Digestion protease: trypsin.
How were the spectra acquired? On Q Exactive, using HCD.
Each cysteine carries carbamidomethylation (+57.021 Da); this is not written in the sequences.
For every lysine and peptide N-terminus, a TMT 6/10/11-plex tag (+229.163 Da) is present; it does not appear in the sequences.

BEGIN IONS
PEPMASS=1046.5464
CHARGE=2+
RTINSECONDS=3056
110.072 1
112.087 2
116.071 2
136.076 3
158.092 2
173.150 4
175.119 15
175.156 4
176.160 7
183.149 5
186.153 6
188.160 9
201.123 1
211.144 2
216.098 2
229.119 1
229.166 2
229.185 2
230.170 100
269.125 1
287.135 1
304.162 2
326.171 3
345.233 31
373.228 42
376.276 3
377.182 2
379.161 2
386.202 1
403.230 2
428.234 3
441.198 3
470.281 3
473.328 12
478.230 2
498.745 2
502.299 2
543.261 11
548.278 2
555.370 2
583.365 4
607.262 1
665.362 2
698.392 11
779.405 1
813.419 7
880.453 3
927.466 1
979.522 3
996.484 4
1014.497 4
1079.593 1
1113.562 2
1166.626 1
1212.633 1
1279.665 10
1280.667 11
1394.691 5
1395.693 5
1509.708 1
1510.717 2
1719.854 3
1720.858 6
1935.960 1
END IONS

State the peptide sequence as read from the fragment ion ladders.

For precursor m/z 1046.5464 and charge 2+: neutral mass 2091.078 Da.

Starting from water plus a proton (19.018), the y series reads from the C-terminus:
y1 175.119: +156.101 = R
y2 304.162: +129.043 = E
y3 403.230: +99.068 = V
y4 502.299: +99.069 = V
y5 665.362: +163.063 = Y
y6 779.405: +114.043 = N
y7 880.453: +101.048 = T
y8 979.522: +99.069 = V
y(n) 1279.665: +300.143 = a gap, left open
y(n) 1394.691: +115.026 = D
y(n) 1509.708: +115.017 = D
y(n) 1719.854: +210.146 = possibly L/I + P (order not shown)
Beyond the last y ion, up to the whole peptide (MH+): 372.23 = E(+14.02) with the terminal +229.16

b ions in order from the N-terminus, measured from a proton (1.007):
b1 373.228: +372.221 = E(+14.02) with the terminal +229.16
b2 470.281: +97.053 = P
b3 583.365: +113.084 = L/I
b4 698.392: +115.027 = D
b5 813.419: +115.027 = D
b(n) 927.466: +114.047 = a gap consistent with N, or G + G
b(n) 1014.497: +87.031 = S
b(n) 1113.562: +99.065 = V
b(n) 1212.633: +99.071 = V

Together the steps give E(me)PLDD[114.047]SVVTNYVVER, with each open stretch written as its mass. L stands for leucine or isoleucine, which have the same mass.

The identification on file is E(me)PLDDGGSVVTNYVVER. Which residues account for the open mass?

GG weighs 114.043, for the gap of 114.047.
Its calculated mass is 2091.069 Da, and the precursor gives 2091.078.

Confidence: 0.90
Assigned peaks: 175.119 y(1) | 304.162 y(2) | 403.230 y(3) | 502.299 y(4) | 665.362 y(5) | 779.405 y(6) | 880.453 y(7) | 979.522 y(8) | 1279.665 y(12) | 1394.691 y(13) | 1509.708 y(14) | 1719.854 y(16) | 373.228 b(1) | 470.281 b(2) | 583.365 b(3) | 698.392 b(4) | 813.419 b(5) | 927.466 b(7) | 1014.497 b(8) | 1113.562 b(9) | 1212.633 b(10) | 158.092 y(1)-17 | 287.135 y(2)-17 | 386.202 y(3)-17 | 996.484 b(8)-18 | 345.233 a(1) | 555.370 a(3) | 183.149 int PL-28 | 201.123 int VT | 211.144 int PL | 216.098 int TN | 229.119 int LD | 326.171 int PLD | 377.182 int NYV | 379.161 int TNY | 441.198 int PLDD | 478.230 int VTNY | 112.087 imm(R-17) | 136.076 imm(Y) | 230.170 tag ion | 1280.667 y(12) isotope | 1395.693 y(13) isotope | 1510.717 y(14) isotope | 1720.858 y(16) isotope